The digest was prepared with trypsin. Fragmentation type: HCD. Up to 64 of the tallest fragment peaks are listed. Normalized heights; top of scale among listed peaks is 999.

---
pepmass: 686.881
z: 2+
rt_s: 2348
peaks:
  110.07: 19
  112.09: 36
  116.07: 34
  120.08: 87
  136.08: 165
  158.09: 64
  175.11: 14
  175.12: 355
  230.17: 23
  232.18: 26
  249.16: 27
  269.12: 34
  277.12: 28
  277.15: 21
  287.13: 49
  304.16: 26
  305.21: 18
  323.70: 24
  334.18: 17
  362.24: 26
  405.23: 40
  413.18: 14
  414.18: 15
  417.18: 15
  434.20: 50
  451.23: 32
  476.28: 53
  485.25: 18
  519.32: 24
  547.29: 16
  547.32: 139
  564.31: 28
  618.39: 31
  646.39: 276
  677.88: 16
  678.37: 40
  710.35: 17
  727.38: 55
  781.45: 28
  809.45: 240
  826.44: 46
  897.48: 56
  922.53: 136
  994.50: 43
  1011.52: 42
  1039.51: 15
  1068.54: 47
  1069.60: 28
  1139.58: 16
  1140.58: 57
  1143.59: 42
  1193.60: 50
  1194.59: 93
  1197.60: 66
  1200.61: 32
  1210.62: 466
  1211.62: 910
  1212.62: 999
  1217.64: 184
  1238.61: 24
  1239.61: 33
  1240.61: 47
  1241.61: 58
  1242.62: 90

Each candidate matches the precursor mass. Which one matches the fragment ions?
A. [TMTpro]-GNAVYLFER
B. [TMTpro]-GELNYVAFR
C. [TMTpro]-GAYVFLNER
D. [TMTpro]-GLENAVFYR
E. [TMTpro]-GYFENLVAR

A, namely [TMTpro]-GNAVYLFER. Matched b and y ions by option: 15 for A, 3 for B, 6 for C, 4 for D and 3 for E.

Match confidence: firm, 99%
Ions assigned:
175.12	y1+
304.16	y2+
451.23	y3+
564.31	y4+
727.38	y5+
826.44	y6+
897.48	y7+
1011.52	y8+
362.24	b1+
476.28	b2+
547.32	b3+
646.39	b4+
809.45	b5+
922.53	b6+
1069.60	b7+
158.09	y1-NH3+
287.13	y2-NH3+
434.20	y3-NH3+
547.29	y4-NH3+
710.35	y5-NH3+
994.50	y8-NH3+
519.32	a3+
618.39	a4+
781.45	a5+
677.88	p-H2O++
678.37	p-NH3++
334.18	internal-AVY
112.09	immonium R-NH3
120.08	immonium F
136.08	immonium Y
305.21	intact tag